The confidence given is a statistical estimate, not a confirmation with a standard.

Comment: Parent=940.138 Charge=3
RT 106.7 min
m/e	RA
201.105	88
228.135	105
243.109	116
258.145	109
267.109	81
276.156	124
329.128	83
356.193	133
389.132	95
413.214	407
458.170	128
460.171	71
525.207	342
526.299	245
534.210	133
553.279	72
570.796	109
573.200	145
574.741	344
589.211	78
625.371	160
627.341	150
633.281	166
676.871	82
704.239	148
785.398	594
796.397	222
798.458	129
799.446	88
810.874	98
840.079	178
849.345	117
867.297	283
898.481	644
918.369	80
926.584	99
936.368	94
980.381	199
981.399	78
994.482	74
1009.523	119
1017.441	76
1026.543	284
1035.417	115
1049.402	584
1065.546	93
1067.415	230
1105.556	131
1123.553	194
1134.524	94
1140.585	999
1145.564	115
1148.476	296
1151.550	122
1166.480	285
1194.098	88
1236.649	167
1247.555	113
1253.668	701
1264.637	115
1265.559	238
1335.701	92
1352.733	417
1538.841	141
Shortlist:
* KRM[+15.9949]PC[+57.0215]AEDYLSVVLNQLC[+57.0215]VLHEK	0.99
Mods: oxidation on M3, carbamidomethylation on C5 and carbamidomethylation on C18
Formula: C121H200N34O37S3
Monoisotopic mass: 2817.3976 Da
Intensity explained: 56%
Bond coverage: 14 of 22
Precursor neutral mass: 2817.392 Da
Residues whose order the peaks leave open: K1-M3, A6-L10, S11-V12, E22-K23
Ions assigned:
ion	m/z
y9	1140.585
y10	1253.668
y7	898.481
y6	785.398
y11	1352.733
y3	413.214
y8	1026.543
y4	526.299
y20^3+	796.397
y9-17	1123.553
y10-17	1236.649
y5	625.371
y10^2+	627.341
PC[+57.0215]AED internal	573.200
y13	1538.841
LNQ internal	356.193
PC[+57.0215]AE internal	458.170
y2	276.156
y8-17	1009.523
NQ internal	243.109
y19^2+	1145.564
y9^2+	570.796
y2-18	258.145
LN internal	228.135
y18^2+	1065.546
y11-17	1335.701
y20^2+	1194.098
PC[+57.0215]A internal	329.128
y11^2+	676.871
HE internal	267.109

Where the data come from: Species sampled: Homo sapiens. Experimental condition: material: lung tissue; clinical group: lung adenocarcinoma tumor; method: nanoLC-MS/MS, Q Exactive Plus, data-dependent, label-free. Which fragmentation method? HCD.